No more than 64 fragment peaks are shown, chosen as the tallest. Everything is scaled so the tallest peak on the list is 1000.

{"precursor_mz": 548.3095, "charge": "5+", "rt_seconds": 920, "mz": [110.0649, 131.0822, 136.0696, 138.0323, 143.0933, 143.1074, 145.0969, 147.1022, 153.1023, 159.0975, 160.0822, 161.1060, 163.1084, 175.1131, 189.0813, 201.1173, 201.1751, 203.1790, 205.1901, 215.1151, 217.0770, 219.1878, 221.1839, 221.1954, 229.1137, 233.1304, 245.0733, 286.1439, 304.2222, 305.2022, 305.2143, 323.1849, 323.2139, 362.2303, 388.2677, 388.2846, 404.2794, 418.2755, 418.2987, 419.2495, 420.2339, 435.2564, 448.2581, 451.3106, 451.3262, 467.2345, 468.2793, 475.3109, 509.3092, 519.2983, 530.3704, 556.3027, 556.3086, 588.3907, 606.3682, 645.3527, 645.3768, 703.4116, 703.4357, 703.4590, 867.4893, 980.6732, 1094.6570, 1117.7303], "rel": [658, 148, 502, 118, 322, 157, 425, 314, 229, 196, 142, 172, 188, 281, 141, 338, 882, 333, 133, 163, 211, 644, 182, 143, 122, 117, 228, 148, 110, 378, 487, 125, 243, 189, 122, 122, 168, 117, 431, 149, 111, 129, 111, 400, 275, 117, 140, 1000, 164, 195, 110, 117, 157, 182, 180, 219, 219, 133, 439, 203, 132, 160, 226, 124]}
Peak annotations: [(305.2143, "intact tag"), (418.2987, "b(1)"), (451.3106, "y(1)"), (475.3109, "b(2)"), (588.3907, "b(3)"), (703.4357, "b(4)"), (980.6732, "y(3)"), (1117.7303, "y(4)")]
Peptide candidates:
1) (itraq8)-LGLDLSEDEESQHK(itraq8)PK(itraq8)	high, 90%
Theoretical neutral mass: 2736.5062 Da; Error: +1.8 ppm; Share of listed intensity explained: 21%; Bonds covered: 7 of 15; Taxon: Arachis hypogaea; Observed mass: 2736.511 Da

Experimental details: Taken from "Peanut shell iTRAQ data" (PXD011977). Taxonomy: Arachis hypogaea. Conditions of this sample: run type: fraction series; material: shell; extract: high-pH reversed-phase peptide fraction; itraq channels: mixed treatment conditions. Proteins were cut into peptides with trypsin. What were the spectra measured on? TripleTOF 5600.